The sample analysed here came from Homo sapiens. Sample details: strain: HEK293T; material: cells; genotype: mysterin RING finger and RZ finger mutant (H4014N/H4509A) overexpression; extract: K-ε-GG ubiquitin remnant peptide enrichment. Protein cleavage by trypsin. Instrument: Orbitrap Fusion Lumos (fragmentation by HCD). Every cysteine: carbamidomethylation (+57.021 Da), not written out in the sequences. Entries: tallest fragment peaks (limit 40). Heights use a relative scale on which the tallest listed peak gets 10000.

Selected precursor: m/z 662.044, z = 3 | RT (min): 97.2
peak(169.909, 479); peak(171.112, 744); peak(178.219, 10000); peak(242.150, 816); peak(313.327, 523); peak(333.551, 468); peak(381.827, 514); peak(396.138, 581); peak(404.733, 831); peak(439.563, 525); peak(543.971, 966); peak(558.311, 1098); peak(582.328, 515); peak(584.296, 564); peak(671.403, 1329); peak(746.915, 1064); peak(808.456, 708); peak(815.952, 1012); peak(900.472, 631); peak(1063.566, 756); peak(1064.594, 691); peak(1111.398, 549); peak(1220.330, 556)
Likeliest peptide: GLALHDILTEIHLFVHR, probability 90%
Chemical formula: C92H146N26O23
Theoretical neutral mass: 1983.1054 Da
Intensity explained: 28%
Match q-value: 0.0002
From protein: Replication factor C subunit 5 (RFC5, P40937)
Protein's organism: Homo sapiens
Observed mass: 1983.110 Da
Peak labels: 171.112 is b2, 242.150 is b3, 404.733 is y6++, 558.311 is y4, 671.403 is y5, 746.915 is y12++, 808.456 is y6, 1063.566 is b10